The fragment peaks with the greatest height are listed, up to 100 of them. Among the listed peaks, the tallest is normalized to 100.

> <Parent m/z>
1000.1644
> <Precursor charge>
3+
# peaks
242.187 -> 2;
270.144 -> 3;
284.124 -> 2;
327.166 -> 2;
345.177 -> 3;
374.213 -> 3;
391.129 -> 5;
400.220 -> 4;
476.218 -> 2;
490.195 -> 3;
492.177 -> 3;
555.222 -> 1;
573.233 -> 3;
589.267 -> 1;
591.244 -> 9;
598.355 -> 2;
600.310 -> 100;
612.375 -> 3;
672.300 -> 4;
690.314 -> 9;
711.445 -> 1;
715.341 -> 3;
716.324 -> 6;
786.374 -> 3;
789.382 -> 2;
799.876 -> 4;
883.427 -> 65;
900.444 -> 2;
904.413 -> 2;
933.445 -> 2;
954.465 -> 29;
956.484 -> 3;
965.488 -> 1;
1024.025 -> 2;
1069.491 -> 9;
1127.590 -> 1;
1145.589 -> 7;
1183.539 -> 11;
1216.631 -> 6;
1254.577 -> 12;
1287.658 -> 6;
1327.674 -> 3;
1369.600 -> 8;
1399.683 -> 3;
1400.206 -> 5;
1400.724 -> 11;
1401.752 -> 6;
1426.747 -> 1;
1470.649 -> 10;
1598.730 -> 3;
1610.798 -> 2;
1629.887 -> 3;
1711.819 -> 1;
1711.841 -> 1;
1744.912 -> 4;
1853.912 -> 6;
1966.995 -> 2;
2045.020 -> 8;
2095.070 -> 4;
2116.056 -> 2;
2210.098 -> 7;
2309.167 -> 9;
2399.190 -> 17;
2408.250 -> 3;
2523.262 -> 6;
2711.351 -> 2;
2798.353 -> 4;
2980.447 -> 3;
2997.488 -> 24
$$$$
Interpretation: VTSGMDVVDKIAALKTDANDAPADPEQAR
Match confidence: firm
Monoisotopic mass: 2997.4713 Da | Share of listed intensity explained: 86% | Cleavages seen: 24 of 28 | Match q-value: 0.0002
Fragment assignments:
374.213: y3 +QAR
600.310: y5 +PE
715.341: y6 +D
786.374: y7 +A
883.427: y8 +P
954.465: y9 +A
1069.491: y10 +D
1183.539: y11 +N
1254.577: y12 +A
1369.600: y13 +D
1470.649: y14 +T
1598.730: y15 +K
799.876: y15(2+)
1711.819: y16 +L
1853.912: y18 +AA
1966.995: y19 +I
2095.070: y20 +K
2210.098: y21 +D
2309.167: y22 +V
2408.250: y23 +V
2523.262: y24 +D
1327.674: y25(2+) +M
2711.351: y26 +G
2798.353: y27 +S
1399.683: y27(2+)
345.177: b4
476.218: b5 +M
591.244: b6 +D
690.314: b7 +V
789.382: b8 +V
904.413: b9 +D
1145.589: b11 +KI
1216.631: b12 +A
1287.658: b13 +A
1400.724: b14 +L
1629.887: b16 +KT
1744.912: b17 +D
965.488: b19(2+) +AN
2045.020: b20 +D
2116.056: b21 +A
2399.190: b24 +PAD
270.144: b3-H2O
327.166: b4-H2O
573.233: b6-H2O
672.300: b7-H2O
1127.590: b11-H2O
956.484: b19-H2O(2+)
242.187: int KI
284.124: int DAP
391.129: int SGMD

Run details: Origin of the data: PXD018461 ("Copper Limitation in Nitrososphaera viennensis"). Species sampled: Nitrososphaera viennensis EN76. Recorded for this sample: strain: EN76; material: cells; treatment: copper limitation (TETA chelator); time: 13 days; extract: TRIzol protein extract. Protease for the digest: trypsin. MS/MS acquired on Q Exactive Plus. Note that fragments of known charge are reported as if singly charged.